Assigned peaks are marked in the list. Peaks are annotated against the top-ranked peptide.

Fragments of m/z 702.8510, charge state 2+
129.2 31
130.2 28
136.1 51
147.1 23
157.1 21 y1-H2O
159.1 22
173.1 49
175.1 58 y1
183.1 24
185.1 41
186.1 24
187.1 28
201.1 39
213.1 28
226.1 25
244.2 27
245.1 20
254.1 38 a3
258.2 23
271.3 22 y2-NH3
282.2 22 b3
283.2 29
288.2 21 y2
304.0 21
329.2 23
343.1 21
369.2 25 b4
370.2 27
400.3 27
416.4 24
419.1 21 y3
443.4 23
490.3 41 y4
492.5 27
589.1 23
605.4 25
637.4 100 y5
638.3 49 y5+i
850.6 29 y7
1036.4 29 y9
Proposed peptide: [Ammonia-loss]-QGLSGENVFAMLR (0.99)
Mods: ammonia loss on the N-terminus; Mass error: +0.5 ppm; Share of listed intensity explained: 39%; From protein: Signal-induced proliferation-associated 1-like protein 2 (Sipa1l2, Q80TE4); Measured neutral mass: 1403.687 Da; Residues the ladder does not order: Q1-L3, G5-E6, N7-V8

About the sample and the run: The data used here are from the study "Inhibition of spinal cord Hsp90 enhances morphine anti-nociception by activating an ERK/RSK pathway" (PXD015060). The sample under study is from Mus musculus. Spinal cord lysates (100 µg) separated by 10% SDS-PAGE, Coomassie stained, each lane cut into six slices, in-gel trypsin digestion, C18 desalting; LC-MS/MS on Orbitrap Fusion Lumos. The sample: material: spinal cord lysate; extract: SDS-PAGE gel slice, in-gel trypsin digest. Tandem mass spectra were obtained on Orbitrap Fusion Lumos. Fragments were measured at unit resolution, so match them within 0.5 m/z.